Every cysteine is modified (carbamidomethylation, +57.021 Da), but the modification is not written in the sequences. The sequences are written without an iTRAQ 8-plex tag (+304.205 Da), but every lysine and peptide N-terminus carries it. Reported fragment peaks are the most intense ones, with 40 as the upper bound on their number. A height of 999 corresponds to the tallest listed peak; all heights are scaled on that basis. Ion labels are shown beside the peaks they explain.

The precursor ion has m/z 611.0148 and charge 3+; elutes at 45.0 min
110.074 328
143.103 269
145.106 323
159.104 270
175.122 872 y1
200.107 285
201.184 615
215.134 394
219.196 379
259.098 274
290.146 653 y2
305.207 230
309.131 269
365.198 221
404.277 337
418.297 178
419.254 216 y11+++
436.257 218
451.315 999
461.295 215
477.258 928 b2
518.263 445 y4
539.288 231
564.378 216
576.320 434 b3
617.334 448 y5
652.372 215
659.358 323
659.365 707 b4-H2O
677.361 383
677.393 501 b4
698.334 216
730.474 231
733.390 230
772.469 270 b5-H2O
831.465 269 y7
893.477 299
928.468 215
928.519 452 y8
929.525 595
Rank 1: GDVTILPTLVIN[+0.9840]DR
ID confidence: 0.98
Formula: C74[13C]7H139N20[15N]O26 | Theoretical neutral mass: 1830.0405 Da | Backbone bonds with an ion: 9 of 13 | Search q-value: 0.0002

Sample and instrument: This sample is of Arachis hypogaea origin. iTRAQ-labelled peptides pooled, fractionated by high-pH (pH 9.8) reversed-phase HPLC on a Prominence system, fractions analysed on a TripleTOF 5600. Recorded for this sample: run type: fraction series; material: shell; extract: high-pH reversed-phase peptide fraction; itraq channels: mixed treatment conditions. The protease used was trypsin. MS/MS acquired on TripleTOF 5600.